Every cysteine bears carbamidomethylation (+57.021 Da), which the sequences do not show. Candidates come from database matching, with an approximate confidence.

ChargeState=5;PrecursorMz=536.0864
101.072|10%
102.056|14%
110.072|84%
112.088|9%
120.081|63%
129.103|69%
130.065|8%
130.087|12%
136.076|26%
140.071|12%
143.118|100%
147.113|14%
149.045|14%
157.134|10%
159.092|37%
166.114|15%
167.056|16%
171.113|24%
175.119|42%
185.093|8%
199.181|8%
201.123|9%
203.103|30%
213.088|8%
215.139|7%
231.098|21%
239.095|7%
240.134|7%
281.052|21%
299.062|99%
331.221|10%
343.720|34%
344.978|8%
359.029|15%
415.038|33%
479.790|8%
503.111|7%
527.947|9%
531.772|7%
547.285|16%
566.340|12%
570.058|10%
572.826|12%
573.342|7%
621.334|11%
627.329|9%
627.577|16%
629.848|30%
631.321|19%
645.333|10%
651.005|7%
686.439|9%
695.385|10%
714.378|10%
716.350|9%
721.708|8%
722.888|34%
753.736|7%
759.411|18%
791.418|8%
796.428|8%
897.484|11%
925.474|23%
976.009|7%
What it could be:
1. AVTELGRPAAEHWNSQKDLLERR, probability 0.99
Theoretical neutral mass: 2675.3892 Da; Error: +2.4 ppm; Precursor neutral mass: 2675.396 Da
Peak annotations:
a2+: 143.118
imm H: 110.072
y1+: 175.119
imm W: 159.092
y5++: 343.720
y11++: 722.888
y10++: 629.848
int. TE-CO: 203.103
b2+: 171.113
int. TE: 231.098
y19+++: 759.411
y2++: 166.114
imm E: 102.056
y9++: 572.826
y10-NH3++: 621.334
imm Q: 101.072
y11-NH3++: 714.378
y2+: 331.221
int. VT: 201.123
y5+: 686.439
imm R-NH3: 112.088
y12+++: 527.947
y12++: 791.418
y18+++: 721.708
int. TE-H2O: 213.088
y4+: 573.342
int. PAA: 240.134

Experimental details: The sample was sourced from Homo sapiens. Fragmented using HCD.